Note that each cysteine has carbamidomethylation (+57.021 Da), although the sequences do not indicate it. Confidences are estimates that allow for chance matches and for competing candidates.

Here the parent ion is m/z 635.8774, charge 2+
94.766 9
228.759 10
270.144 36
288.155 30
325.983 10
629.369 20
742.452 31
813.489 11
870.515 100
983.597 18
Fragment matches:
629.369	y6
742.452	y7 +I
813.489	y8 +A
870.515	y9 +G
983.597	y10 +I
288.155	b3 +SSL
270.144	b3-H2O
Peptide call: SSLIGAISAARPK
Probability correct: 90%
Modified residues: none; Molecular formula: C55H99N17O17; Calculated monoisotopic mass: 1269.7405 Da; Precursor error: -0.2 ppm; Cleavages seen: 5 of 12; Order not fixed by the main ion series: S1-L3, S8-K13

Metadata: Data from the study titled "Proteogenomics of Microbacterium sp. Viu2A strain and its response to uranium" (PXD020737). In terms of species, the sample is from Microbacterium sp. Conditions of this sample: strain: Viu2A. The digestion used trypsin. The data come from Q Exactive HF.